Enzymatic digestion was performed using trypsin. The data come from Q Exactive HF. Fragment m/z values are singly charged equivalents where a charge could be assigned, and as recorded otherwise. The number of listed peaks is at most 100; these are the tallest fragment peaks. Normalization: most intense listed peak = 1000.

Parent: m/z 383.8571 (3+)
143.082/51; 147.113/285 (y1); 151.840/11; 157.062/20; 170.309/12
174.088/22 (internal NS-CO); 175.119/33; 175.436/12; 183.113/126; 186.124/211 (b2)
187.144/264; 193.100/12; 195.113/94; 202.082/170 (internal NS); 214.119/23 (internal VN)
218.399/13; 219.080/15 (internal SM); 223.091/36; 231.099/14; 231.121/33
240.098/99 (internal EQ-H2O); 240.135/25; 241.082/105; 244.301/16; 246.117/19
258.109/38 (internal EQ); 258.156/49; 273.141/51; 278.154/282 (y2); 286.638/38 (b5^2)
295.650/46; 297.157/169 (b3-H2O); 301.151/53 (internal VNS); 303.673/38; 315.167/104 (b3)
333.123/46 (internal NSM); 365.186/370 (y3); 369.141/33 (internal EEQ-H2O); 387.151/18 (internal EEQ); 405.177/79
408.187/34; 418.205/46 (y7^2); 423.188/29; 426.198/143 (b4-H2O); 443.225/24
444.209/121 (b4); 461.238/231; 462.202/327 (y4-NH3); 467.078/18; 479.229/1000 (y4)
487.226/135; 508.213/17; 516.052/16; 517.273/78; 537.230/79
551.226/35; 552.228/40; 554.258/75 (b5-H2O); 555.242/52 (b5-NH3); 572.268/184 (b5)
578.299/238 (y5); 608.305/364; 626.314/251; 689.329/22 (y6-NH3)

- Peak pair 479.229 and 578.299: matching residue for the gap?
  A gap of 99.070 fits valine (V), residue mass 99.068.

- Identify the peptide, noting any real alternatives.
  GKEEQVNSMK, 99%

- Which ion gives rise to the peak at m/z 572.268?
  The peak at m/z 572.268 is b5: the first 5 residues (GKEEQ), charge 1+.

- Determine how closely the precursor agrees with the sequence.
  m/z calculated: 383.8571. Resulting error: -0.1 ppm.

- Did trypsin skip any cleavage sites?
  Yes; the enzyme missed 1, after K2.

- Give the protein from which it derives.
  Kinectin (Ktn1, Q61595), residues 874 to 883; it is shared, with other genes numbering 1.